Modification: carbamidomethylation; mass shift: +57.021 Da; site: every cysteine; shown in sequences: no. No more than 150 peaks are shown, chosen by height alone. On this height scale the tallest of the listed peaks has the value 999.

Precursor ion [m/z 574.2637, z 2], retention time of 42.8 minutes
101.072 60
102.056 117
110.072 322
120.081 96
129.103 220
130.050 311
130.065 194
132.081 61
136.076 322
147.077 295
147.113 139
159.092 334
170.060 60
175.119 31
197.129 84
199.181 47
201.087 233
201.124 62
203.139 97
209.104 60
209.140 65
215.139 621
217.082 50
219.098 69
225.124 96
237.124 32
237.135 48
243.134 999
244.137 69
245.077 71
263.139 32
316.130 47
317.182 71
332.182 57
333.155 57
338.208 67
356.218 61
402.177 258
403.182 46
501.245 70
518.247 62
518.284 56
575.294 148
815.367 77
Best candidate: TYHVGEQWQ (0.98)
Modified residues: none | Monoisotopic mass: 1146.5094 Da | Mass error: +3.0 ppm | Explained intensity: 37% | Backbone bonds with an ion: 4 of 8 | Source protein: Fibronectin (FN1, Q28377) | Organism: Equus caballus | Neutral mass: 1146.513 Da | Order not fixed by the main ion series: T1-H3, G5-Q7
Assigned peaks: 159.092 immonium W, 110.072 immonium H, 136.076 immonium Y, 130.050 y1-NH3, 147.077 y1, 402.177 b3, 102.056 immonium E, 815.367 b7, 501.245 b4, 101.072 immonium Q, 333.155 y2, 316.130 y2-NH3, 403.182 b3 iso1, 237.124 a2

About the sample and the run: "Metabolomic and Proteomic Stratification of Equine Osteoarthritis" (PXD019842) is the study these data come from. Derived from Equus caballus. Experimental condition: material: synovial fluid; extract: ProteoMiner depleted. Proteolysis: trypsin. Spectra from Q Exactive.